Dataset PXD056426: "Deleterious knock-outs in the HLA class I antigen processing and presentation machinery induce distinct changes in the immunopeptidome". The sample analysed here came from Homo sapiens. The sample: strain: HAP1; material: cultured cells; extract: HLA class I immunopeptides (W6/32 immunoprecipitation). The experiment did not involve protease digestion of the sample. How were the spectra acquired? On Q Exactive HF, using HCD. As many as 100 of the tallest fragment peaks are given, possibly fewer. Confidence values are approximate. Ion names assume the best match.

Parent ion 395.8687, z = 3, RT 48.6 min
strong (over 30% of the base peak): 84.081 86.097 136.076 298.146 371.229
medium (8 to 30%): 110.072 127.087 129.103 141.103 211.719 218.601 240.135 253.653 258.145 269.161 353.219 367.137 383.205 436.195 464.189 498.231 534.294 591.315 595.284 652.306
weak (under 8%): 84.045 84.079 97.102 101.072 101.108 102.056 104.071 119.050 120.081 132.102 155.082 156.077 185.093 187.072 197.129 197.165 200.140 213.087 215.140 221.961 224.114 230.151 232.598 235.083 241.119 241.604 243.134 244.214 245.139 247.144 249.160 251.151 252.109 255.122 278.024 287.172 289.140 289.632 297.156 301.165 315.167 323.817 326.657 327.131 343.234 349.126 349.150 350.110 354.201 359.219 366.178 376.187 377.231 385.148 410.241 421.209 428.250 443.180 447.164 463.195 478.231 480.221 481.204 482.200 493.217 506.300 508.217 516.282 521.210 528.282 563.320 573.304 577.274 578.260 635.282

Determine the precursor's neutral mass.
The value is 1184.584 Da, the product of (m/z − 1.00728) and 3.

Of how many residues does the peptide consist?
Residue count: 10.

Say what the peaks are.
132.102 (y1+); 269.161 (y2+); 383.205 (y3+); 498.231 (y4+); 595.284 (y5+); 298.146 (y5++); 652.306 (y6+); 326.657 (y6++); 258.145 (b2+); 371.229 (b3+); 534.294 (b4+); 591.315 (b5+); 251.151 (y2-H2O+); 366.178 (y3-NH3+); 480.221 (y4-H2O+); 481.204 (y4-NH3+); 577.274 (y5-H2O+); 578.260 (y5-NH3+); 289.140 (y5-H2O++); 289.632 (y5-NH3++); 635.282 (y6-NH3+); 240.135 (b2-H2O+); 241.119 (b2-NH3+); 353.219 (b3-H2O+); 354.201 (b3-NH3+); 516.282 (b4-H2O+); 573.304 (b5-H2O+); 101.108 (a1+); 230.151 (a2+); 343.234 (a3+); 506.300 (a4+); 563.320 (a5+); 127.087 (int GP-CO); 155.082 (int GP); 185.093 (int PD-CO); 213.087 (int PD); 215.140 (int EL-CO); 224.114 (int NH-CO); 243.134 (int EL); 252.109 (int NH); 327.131 (int PDN); 367.137 (int DNH); 464.189 (int PDNH); 84.045 (imm(E-H2O)); 84.081 (imm(K-NH3)); 86.097 (imm(L/I)); 102.056 (imm(E)); 110.072 (imm(H)); 136.076 (imm(Y))

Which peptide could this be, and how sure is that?
KELYGPDNHL
Est. probability: 0.99

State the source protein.
SWI/SNF-related matrix-associated actin-dependent regulator of chromatin subfamily D member 2 (SMARCD2, Q92925), residues 262 to 271.